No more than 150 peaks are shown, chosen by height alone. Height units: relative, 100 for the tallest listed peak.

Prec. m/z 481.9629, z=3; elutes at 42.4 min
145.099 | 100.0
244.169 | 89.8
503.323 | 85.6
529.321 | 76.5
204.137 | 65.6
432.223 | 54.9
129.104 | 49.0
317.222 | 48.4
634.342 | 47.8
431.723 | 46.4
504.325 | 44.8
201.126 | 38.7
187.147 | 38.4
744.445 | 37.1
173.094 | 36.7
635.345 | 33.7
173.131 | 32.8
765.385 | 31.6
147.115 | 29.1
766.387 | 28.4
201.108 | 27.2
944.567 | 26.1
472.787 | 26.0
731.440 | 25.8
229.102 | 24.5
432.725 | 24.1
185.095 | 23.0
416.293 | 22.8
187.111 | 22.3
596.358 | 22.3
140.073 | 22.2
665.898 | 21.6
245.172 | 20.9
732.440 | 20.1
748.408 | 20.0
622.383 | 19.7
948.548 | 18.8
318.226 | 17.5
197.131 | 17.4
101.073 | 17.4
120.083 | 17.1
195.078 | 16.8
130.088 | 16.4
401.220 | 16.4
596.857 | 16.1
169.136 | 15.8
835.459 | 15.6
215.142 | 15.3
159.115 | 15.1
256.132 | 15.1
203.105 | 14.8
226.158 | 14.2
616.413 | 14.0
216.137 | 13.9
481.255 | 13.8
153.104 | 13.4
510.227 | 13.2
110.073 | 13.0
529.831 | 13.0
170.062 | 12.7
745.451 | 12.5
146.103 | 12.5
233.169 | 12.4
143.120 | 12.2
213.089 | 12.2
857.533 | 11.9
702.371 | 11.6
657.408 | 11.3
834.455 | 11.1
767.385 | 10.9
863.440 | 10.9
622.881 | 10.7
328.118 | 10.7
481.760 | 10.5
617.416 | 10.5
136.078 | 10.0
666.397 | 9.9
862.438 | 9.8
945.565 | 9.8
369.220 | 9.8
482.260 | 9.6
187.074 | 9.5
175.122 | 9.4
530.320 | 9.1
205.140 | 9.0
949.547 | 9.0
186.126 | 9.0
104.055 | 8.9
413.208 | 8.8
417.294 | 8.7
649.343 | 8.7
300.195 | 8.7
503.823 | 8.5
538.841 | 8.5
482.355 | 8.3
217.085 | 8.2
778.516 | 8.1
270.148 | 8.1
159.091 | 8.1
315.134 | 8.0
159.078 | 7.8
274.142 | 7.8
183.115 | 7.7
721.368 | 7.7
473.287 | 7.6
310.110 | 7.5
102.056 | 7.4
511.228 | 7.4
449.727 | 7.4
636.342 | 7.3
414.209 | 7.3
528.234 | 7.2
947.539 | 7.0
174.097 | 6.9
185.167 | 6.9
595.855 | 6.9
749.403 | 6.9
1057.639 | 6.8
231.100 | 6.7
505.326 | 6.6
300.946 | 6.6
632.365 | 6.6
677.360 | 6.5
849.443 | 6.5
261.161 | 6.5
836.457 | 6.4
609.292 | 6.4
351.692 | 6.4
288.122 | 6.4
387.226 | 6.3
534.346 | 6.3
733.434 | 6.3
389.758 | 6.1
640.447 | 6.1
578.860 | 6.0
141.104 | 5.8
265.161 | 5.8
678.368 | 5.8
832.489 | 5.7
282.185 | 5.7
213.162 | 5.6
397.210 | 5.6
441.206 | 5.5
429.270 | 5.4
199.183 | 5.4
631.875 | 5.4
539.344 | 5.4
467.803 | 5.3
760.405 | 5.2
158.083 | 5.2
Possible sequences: {"LSSVLSISKPAVSR": "99%"}
Modifications: none
Chemical formula: C63H114N18O20
Calculated mass: 1442.8457 Da
Precursor error: +14.7 ppm
Intensity explained: 17%
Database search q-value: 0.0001
Order not fixed by the main ion series: P10-S13
Fragment matches: 173.131 a2, 175.122 y1, 183.115 b2-18, 201.126 b2, 265.161 y5(2+), 270.148 b3-18, 369.220 b4-18, 387.226 b4, 429.270 y8(2+), 472.787 y9(2+), 473.287 y9(2+) M+1, 529.321 y10(2+), 578.860 y11(2+), 622.383 y12(2+), 622.881 y12(2+) M+1, 657.408 y6, 665.898 y13(2+), 666.397 y13(2+) M+1, 744.445 y7, 745.451 y7 M+1, 857.533 y8, 944.567 y9, 945.565 y9 M+1, 1057.639 y10

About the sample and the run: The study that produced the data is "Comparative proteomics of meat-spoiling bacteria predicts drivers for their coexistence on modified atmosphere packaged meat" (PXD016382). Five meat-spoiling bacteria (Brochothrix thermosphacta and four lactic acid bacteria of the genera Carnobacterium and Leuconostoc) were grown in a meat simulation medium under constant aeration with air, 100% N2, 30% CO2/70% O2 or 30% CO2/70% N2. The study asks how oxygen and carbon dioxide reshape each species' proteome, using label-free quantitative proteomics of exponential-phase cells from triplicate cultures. Experimental condition: material: bacterial cells; medium: meat simulation medium; time: exponential growth phase. Proteolysis was carried out with trypsin. Recorded with HCD fragmentation (instrument: Q Exactive HF-X).